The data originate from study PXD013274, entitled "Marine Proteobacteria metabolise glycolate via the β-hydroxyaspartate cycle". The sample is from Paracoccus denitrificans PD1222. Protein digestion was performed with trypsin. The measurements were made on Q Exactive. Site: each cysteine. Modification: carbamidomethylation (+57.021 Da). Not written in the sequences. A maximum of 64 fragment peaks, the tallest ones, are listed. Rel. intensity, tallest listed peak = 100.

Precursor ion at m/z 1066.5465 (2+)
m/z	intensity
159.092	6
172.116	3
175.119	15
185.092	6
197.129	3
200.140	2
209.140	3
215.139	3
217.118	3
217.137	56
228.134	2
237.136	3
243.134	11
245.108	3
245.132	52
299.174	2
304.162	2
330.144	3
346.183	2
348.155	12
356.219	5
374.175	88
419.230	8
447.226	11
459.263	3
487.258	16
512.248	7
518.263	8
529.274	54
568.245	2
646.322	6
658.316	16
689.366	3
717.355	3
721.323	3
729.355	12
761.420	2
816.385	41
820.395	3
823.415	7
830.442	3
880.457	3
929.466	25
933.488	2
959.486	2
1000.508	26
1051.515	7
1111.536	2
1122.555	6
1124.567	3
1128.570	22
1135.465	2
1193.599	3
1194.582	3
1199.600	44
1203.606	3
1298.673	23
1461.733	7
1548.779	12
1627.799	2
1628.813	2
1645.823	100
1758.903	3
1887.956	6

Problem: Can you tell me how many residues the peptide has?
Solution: Peptide length = 19 residues.

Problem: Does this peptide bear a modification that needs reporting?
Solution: No.

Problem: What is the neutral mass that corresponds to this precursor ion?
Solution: 2131.078 Da, i.e. (m/z − 1.00728) × 2.

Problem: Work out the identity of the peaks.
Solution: y15 (1645.823) | b3 (374.175) | a2 (217.137) | y4 (529.274) | b2 (245.132) | y11 (1199.600) | y7 (816.385) | y9 (1000.508) | y8 (929.466) | y12 (1298.673) | y10 (1128.570) | b4 (487.258) | y5 (658.316) | y1 (175.119) | y6 (729.355) | y14 (1548.779) | int(PSY) (348.155) | int(IE) (243.134) | int(PSYV) (447.226) | int(PSYVA) (518.263) | y13 (1461.733) | y15++ (823.415) | y4-NH3 (512.248) | int(PS) (185.092) | int(PSYVAQ) (646.322) | y17 (1887.956) | int(IEL) (356.219) | int(PSY-H2O) (330.144) | int(IE-CO) (215.139) | y16 (1758.903) | a4 (459.263) | b11 (1203.606) | y15-H2O iso1 (1628.813) | y2 (304.162) | y15-H2O (1627.799) | a3 (346.183) | int(VAQ) (299.174) | y10-NH3 (1111.536)

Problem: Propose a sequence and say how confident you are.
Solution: MIELPSYVAQALSAEPQER (confidence 0.90)

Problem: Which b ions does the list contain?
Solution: b2, b3, b4 and b11.

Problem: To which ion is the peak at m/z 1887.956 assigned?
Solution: The peak at m/z 1887.956 is the ion y17, which here means the last 17 residues (ELPSYVAQALSAEPQER), charge 1+.